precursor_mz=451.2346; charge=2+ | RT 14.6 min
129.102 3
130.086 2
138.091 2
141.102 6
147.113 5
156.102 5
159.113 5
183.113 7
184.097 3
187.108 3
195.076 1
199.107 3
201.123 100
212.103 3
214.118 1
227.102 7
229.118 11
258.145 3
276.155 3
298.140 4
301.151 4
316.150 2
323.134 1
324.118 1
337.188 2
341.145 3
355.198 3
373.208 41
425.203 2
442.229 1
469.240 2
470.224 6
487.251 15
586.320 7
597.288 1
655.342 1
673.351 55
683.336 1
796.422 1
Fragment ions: 147.113 -> y1 | 276.155 -> y2 | 373.208 -> y3 | 487.251 -> y4 | 586.320 -> y5 | 673.351 -> y6 | 229.118 -> b2 | 316.150 -> b3 | 129.102 -> y1-H2O | 130.086 -> y1-NH3 | 258.145 -> y2-H2O | 355.198 -> y3-H2O | 469.240 -> y4-H2O | 470.224 -> y4-NH3 | 655.342 -> y6-H2O | 298.140 -> b3-H2O | 201.123 -> a2 | 442.229 -> parent-H2O^2+ | 159.113 -> SV-CO internal | 187.108 -> SV internal | 199.107 -> PE-CO internal | 212.103 -> NP internal | 214.118 -> VN internal | 227.102 -> PE internal | 301.151 -> SVN internal | 323.134 -> NPE-H2O internal | 341.145 -> NPE internal
Peptide matches:
1) DLSVNPEK [0.99]
PTMs: none; Elemental formula: C38H64N10O15; Monoisotopic mass: 900.4553 Da; Precursor error: -0.7 ppm; Cleavages seen: 6 of 7; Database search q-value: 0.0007; Protein: P-type Ca(2+) transporter (CD630_16370, Q186J2); Organism: Clostridioides difficile; Precursor neutral mass: 900.455 Da; Order not fixed by the main ion series: D1-L2

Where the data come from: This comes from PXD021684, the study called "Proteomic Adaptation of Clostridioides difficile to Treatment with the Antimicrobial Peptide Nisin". Sampled organism(s): Clostridioides difficile 630. Sonication lysis, membrane enrichment by ultracentrifugation with high-salt/carbonate washes, cytosolic supernatant; SDS-PAGE, lanes cut into slices, in-gel trypsin digestion; nanoLC C18 80 min gradient; cytosol on LTQ Orbitrap XL top5, membrane on Q Exactive top10. Sample conditions: strain: 630Δerm; genotype: wild type; material: cells; medium: brain heart infusion; treatment: none (control, before nisin); time: 0 min; extract: membrane fraction; method: Q Exactive, top10 DDA. Digestion protease: trypsin. The peptide ions were fragmented by HCD.